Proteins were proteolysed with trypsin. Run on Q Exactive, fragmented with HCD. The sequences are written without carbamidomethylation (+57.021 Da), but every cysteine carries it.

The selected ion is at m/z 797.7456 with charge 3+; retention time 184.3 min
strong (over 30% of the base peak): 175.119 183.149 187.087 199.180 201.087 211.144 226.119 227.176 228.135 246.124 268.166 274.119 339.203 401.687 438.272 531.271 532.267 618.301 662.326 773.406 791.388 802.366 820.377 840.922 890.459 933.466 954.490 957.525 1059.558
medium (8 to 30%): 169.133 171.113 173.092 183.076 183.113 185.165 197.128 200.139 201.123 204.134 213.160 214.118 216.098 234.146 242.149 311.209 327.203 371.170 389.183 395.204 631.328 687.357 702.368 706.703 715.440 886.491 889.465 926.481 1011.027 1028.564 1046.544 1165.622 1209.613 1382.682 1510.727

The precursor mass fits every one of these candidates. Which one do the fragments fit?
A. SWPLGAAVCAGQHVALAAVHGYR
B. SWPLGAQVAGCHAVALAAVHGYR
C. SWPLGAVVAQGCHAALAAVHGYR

SWPLGAVVAQGCHAALAAVHGYR, labeled C. Count the b and y ions that match: 14 for A, 14 for B and 20 for C.

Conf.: 0.99
Interpreted peaks:
y1: 175.119
int(GAV): 228.135
int(LGA): 242.149
a2: 246.124
int(PLG): 268.166
b2: 274.119
int(GAVV): 327.203
int(PLGA): 339.203
b3: 371.170
y3: 395.204
int(PLGAV): 438.272
y4: 532.267
y5: 631.328
y6: 702.368
y21(3+): 706.703
y7: 773.406
y15(2+): 791.388
y16(2+): 840.922
y8: 886.491
y17(2+): 890.459
y19(2+): 954.490
y9: 957.525
y20(2+): 1011.027
y10: 1028.564
y21(2+): 1059.558
y11: 1165.622
y13: 1382.682
y14: 1510.727